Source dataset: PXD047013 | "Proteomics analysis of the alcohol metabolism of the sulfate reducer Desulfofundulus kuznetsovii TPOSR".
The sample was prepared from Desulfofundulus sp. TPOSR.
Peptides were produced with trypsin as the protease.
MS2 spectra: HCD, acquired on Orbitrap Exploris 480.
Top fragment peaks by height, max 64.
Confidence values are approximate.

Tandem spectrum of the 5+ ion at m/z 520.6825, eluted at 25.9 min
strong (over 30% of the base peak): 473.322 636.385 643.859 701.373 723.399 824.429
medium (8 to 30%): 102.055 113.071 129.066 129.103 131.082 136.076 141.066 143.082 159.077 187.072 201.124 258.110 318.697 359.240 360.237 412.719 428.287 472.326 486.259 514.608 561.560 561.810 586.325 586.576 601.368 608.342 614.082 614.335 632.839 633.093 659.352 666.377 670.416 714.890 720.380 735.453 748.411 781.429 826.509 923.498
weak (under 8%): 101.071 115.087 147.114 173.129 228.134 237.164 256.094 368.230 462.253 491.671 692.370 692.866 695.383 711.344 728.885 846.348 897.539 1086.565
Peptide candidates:
#1 AGEVAEKFKSLVENHGGEVTKLEK	probable
Mods: none
Formula: C114H187N31O38
Error: +4.1 ppm
From protein: Small ribosomal subunit protein bS6 (rpsF, A0A1M6D3X8)
Peak annotations: 129.10 [y1-H2O]; 748.41 [y20^3]; 129.07 [b2]; 102.06 [E immonium]; 720.38 [y13^2]; 258.11 [b3]; 781.43 [y21^3]; 147.11 [y1]; 101.07 [a2]